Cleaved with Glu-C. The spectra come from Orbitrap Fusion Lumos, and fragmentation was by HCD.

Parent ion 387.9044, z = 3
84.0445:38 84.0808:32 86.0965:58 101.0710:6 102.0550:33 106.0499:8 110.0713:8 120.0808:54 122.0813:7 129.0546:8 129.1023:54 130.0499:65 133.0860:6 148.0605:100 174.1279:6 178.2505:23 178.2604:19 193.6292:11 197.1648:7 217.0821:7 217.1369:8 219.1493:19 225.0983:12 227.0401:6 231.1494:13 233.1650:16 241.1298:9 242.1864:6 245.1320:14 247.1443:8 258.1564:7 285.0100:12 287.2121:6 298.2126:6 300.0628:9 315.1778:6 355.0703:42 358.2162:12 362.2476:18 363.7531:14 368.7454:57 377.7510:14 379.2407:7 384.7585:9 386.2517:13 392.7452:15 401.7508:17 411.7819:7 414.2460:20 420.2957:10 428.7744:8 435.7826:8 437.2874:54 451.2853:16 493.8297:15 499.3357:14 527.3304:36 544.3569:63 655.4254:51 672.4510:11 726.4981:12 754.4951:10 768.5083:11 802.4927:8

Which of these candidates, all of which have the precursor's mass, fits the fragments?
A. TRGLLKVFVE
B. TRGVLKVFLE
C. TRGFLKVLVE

B, TRGVLKVFLE. Compare the matched b and y ions: 5 for A, 9 for B and 5 for C.

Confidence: very high
Peak labels: 84.04 is imm(E-H2O), 84.08 is imm(K-NH3), 86.10 is imm(L/I), 102.06 is imm(E), 120.08 is imm(F), 130.05 is y1-H2O+, 148.06 is y1+, 241.13 is b2-NH3+, 258.16 is b2+, 315.18 is b3+, 368.75 is b7-H2O++, 377.75 is b7++, 386.25 is a4+, 414.25 is b4+, 451.29 is b8++, 499.34 is a5+, 527.33 is b5+, 655.43 is b6+, 726.50 is a7+, 754.50 is b7+